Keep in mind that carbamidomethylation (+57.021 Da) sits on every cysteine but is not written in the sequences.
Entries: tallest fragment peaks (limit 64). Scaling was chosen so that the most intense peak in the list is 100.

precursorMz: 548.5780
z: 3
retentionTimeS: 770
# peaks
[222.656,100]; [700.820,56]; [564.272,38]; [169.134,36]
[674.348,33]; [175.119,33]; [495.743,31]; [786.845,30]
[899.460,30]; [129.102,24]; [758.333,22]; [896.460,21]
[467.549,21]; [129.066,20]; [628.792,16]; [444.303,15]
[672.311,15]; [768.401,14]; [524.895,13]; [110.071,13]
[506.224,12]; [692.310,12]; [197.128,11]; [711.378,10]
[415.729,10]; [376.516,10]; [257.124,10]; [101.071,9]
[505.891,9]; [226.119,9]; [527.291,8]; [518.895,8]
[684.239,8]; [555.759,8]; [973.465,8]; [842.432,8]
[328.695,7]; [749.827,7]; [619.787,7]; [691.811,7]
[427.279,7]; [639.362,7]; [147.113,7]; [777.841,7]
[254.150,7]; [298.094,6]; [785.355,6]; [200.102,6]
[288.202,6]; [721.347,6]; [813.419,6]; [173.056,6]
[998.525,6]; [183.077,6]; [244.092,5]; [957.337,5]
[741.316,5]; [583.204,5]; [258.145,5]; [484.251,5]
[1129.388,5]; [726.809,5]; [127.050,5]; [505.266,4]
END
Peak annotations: 175.119: y1+ +R; 444.303: y3+ +LR; 222.656: y3++; 328.695: y5++ +PD; 415.729: y7++ +SS; 495.743: y8++ +C; 564.272: y9++ +H; 628.792: y10++ +E; 672.311: y11++ +S; 700.820: y12++ +G; 467.549: y12+++; 758.333: y13++ +D; 505.891: y13+++; 786.845: y14++ +G; 129.066: b2+ +AG; 244.092: b3+ +D; 427.279: y3-NH3+; 639.362: y5-NH3+; 813.419: y7-NH3+; 555.759: y9-NH3++; 619.787: y10-H2O++; 691.811: y12-H2O++; 692.310: y12-NH3++; 749.827: y13-NH3++; 777.841: y14-H2O++; 101.071: a2+; 173.056: internal-GD; 298.094: internal-HC; 110.071: imm(H); 506.224: y13+++ 13C
Putative peptide: AGDGSEHCSSPDLRR (confidence 99%)
Precursor mass error: +0.2 ppm; Measured neutral mass: 1642.712 Da

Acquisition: Peptide fragmentation: HCD. The sample consists of synthetic peptides.